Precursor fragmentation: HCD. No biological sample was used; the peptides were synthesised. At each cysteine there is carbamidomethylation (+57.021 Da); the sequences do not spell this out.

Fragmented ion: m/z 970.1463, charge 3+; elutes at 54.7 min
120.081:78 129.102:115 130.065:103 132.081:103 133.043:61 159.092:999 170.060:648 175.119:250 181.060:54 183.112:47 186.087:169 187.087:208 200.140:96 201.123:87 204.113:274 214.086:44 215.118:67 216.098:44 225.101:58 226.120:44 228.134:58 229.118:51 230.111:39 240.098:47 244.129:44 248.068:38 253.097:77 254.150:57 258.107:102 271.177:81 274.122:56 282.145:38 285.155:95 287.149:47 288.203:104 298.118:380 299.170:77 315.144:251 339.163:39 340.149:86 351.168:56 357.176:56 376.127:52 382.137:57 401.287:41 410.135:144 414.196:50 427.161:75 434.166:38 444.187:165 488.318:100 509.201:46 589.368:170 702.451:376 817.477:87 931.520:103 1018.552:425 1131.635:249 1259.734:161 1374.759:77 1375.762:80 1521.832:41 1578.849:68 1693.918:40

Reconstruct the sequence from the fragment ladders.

The precursor sits at m/z 970.1463 with charge 3+, so the neutral mass is 2907.417 Da.

y ions in order from the C-terminus, measured from water plus a proton (19.018):
y1 175.119: +156.101 = R
y2 288.203: +113.084 = L/I
y3 401.287: +113.084 = L/I
y4 488.318: +87.031 = S
y5 589.368: +101.050 = T
y6 702.451: +113.083 = L/I
y7 817.477: +115.026 = D
y8 931.520: +114.043 = N
y9 1018.552: +87.032 = S
y10 1131.635: +113.083 = L/I
y11 1259.734: +128.099 = K
y12 1374.759: +115.025 = D
y13 1521.832: +147.073 = F
y14 1578.849: +57.017 = G
Going from the last y ion to the whole peptide (MH+): 1329.58 = an unassigned stretch

The b-ion series, read from the N-terminus, with a start of 1.007 (one proton):
b2 315.144: +314.137 = a gap that fits Q + W (order open)
b3 444.187: +129.043 = E

b 444.187 plus y 1578.849 differs from the neutral mass plus two protons by 886.40 = an unassigned stretch

Result: [314.137]E[886.40]GFDKLSNDLTSLLR, incomplete where a mass is shown. Leu and Ile weigh the same, so both are written L.

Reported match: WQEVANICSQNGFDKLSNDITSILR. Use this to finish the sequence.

- WQ: calculated 314.138, observed 314.137
- VANIC[Carbamidomethyl]SQN: calculated 886.397, observed 886.40
Total: 2907.419 Da calculated, 2907.417 Da from the precursor.

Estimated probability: 99%
Fragment matches:
m/z 120.081: imm F
m/z 133.043: imm C(cam)
m/z 159.092: imm W
m/z 175.119: y1
m/z 183.112: int(LS-H2O)
m/z 186.087: int(AN)
m/z 200.140: int(NI-CO)
m/z 201.123: int(LS)
m/z 216.098: int(SQ)
m/z 228.134: int(NI)
m/z 229.118: int(EV)
m/z 230.111: int(QE-CO)
m/z 240.098: int(QE-H2O)
m/z 244.129: int(DK)
m/z 248.068: int(CS)
m/z 258.107: int(QE)
m/z 271.177: y2-NH3
m/z 274.122: int(IC)
m/z 285.155: int(VAN)
m/z 287.149: a2
m/z 288.203: y2
m/z 298.118: b2-NH3
m/z 299.170: int(ANI)
m/z 315.144: b2
m/z 339.163: int(QEV-H2O)
m/z 357.176: int(QEV)
m/z 376.127: int(CSQ)
m/z 401.287: y3
m/z 414.196: int(EVAN)
m/z 427.161: b3-NH3
m/z 434.166: int(NGFD)
m/z 444.187: b3
m/z 488.318: y4
m/z 589.368: y5
m/z 702.451: y6
m/z 817.477: y7
m/z 931.520: y8
m/z 1018.552: y9
m/z 1131.635: y10
m/z 1259.734: y11
m/z 1374.759: y12
m/z 1375.762: y12 M+1
m/z 1521.832: y13
m/z 1578.849: y14